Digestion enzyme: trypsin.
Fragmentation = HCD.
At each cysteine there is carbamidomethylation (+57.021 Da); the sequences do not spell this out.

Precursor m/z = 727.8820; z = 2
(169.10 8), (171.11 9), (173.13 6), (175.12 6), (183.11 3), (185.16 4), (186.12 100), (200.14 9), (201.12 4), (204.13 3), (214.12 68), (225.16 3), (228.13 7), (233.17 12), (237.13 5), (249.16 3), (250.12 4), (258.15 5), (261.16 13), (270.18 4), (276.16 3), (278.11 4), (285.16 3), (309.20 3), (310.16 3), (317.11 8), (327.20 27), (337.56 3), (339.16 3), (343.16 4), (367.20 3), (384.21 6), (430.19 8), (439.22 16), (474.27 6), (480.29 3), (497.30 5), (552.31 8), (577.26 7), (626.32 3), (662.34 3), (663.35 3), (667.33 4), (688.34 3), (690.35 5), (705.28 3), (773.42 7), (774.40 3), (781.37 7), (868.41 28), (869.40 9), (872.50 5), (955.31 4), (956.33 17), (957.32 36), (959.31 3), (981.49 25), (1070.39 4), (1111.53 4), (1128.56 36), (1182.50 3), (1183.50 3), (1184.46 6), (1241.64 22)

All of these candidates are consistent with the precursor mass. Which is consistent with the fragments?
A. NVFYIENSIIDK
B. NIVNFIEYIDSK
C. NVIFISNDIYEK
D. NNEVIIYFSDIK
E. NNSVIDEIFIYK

C fits best.

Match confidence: secure
Peaks accounted for: int(IS-CO) (173.13), int(IS-H2O) (183.11), a2 (186.12), int(IS) (201.12), b2 (214.12), int(IF-CO) (233.17), y2-H2O (258.15), int(IF) (261.16), y2 (276.16), b3-H2O (309.20), int(SND) (317.11), b3 (327.20), int(NDI) (343.16), int(ISND) (430.19), y3 (439.22), b4 (474.27), y4 (552.31), y11-NH3 2+ (662.34), y5 (667.33), y6 (781.37), y7 (868.41), y8 (981.49), y9-NH3 (1111.53), y9 (1128.56), y10 (1241.64)